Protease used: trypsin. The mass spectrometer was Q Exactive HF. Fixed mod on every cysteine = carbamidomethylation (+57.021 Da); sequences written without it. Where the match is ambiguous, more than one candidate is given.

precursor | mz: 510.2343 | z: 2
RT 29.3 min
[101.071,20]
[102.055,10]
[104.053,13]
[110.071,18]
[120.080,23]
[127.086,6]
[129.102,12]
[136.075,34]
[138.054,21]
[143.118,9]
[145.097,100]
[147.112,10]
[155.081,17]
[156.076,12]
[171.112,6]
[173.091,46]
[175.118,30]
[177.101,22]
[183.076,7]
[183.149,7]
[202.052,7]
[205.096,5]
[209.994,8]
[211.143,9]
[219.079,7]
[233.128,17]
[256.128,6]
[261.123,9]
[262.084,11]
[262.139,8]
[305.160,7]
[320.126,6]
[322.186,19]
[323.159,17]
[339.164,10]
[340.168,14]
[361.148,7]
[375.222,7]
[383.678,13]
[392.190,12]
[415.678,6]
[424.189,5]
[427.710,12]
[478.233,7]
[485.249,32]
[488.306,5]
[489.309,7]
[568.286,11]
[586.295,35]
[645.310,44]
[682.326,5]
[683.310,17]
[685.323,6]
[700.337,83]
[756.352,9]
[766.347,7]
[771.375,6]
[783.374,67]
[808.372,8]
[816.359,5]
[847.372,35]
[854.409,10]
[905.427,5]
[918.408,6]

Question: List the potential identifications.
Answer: TAM[Oxidation]NTYFR (prob. 99%)

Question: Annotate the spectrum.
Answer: 104.05 (imm(M)), 120.08 (imm(F)), 136.08 (imm(Y)), 145.10 (a2), 155.08 (b2-H2O), 173.09 (b2), 175.12 (y1), 219.08 (internal-AM[Oxidation]), 256.13 (b3-CH4SO), 262.08 (internal-M[Oxidation]N), 305.16 (y2-NH3), 320.13 (b3), 322.19 (y2), 392.19 (y6-CH4SO++), 415.68 (y6-NH3++), 424.19 (y6++), 478.23 (prec-CH4SO++), 485.25 (y3), 568.29 (y4-H2O), 586.30 (y4), 682.33 (y5-H2O), 683.31 (y5-NH3), 700.34 (y5), 783.37 (y6-CH4SO), 847.37 (y6), 854.41 (y7-CH4SO), 918.41 (y7)

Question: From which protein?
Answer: Cytolysin tenebrosin-B (P30834, Actinia tenebrosa), residues 81 to 88 (not unique: other genes encoding it, 3).

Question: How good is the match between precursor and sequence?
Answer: Theoretical m/z = 510.2344, thus error = -0.2 ppm.

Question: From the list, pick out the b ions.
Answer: b2 and b3.

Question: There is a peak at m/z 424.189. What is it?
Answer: What appears at m/z 424.189 is y6++, namely the last 6 residues (MNTYFR), charge 2+.